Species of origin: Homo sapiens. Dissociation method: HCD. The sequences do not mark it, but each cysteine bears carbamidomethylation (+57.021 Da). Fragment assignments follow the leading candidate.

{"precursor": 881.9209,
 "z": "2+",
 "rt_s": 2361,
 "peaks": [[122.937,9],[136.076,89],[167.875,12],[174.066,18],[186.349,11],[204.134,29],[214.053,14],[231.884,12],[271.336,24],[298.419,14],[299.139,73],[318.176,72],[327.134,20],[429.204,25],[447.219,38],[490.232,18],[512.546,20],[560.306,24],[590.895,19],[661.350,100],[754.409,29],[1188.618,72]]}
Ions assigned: 204.134 y2, 318.176 y3, 447.219 y4, 560.306 y5, 661.350 y6, 1188.618 y11, 327.134 b2, 429.204 y4-H2O, 299.139 a2, 136.076 imm. Y
Top candidate: YYTM[Oxidation]SNNLVTLENGK
Assignment confidence: almost certain
Molecular formula: C76H119N19O27S; Calculated mass: 1761.8244 Da; Explained intensity: 73%; From protein: CD40 ligand (CD40LG, P29965); Location: 145-159; Taxon: Homo sapiens; Observed mass: 1761.827 Da